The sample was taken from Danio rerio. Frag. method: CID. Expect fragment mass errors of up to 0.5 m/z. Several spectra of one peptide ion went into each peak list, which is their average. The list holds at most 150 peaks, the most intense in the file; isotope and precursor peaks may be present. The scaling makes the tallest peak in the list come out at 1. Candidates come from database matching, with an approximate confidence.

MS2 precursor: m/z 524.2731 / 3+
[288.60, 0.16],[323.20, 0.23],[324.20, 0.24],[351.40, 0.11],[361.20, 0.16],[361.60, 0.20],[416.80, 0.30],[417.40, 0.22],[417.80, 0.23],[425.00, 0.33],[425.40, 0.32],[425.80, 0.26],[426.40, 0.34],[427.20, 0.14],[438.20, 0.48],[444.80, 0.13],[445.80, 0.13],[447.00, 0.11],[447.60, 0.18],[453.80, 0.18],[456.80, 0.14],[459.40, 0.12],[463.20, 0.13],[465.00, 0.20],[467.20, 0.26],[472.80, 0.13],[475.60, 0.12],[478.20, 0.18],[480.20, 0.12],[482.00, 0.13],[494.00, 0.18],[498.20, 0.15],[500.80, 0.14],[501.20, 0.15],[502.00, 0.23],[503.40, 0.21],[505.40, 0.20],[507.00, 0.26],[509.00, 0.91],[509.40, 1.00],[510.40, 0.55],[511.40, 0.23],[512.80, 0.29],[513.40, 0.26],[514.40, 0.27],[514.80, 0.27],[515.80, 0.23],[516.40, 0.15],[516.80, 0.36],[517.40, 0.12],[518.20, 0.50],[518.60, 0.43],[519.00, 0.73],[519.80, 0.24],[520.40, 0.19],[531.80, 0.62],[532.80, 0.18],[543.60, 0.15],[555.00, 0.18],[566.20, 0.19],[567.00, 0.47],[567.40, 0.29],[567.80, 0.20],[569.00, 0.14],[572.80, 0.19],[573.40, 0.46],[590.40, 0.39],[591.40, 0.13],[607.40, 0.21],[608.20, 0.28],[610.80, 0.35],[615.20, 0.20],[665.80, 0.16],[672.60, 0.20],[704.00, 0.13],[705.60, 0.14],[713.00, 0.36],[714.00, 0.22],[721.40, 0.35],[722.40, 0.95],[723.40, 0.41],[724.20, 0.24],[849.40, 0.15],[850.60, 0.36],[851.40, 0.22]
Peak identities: 351.40 y3; 425.40 b7^2; 438.20 y4; 453.80 b8^2; 509.40 y5; 518.60 prec-18^3; 531.80 b10^2; 567.40 b11^2; 572.80 y11^2; 590.40 b5; 591.40 b5 isotope; 610.80 b12^2; 713.00 b14^2; 721.40 b6; 722.40 y8; 723.40 y8 isotope; 849.40 b7; 850.60 y9; 851.40 y9 isotope
Matches:
1) KGLQYMQGGVASGFK (0.99)
Modified residues: none
Elemental formula: C70H111N19O20S
Calculated monoisotopic mass: 1569.7973 Da
Bonds covered: 9 of 14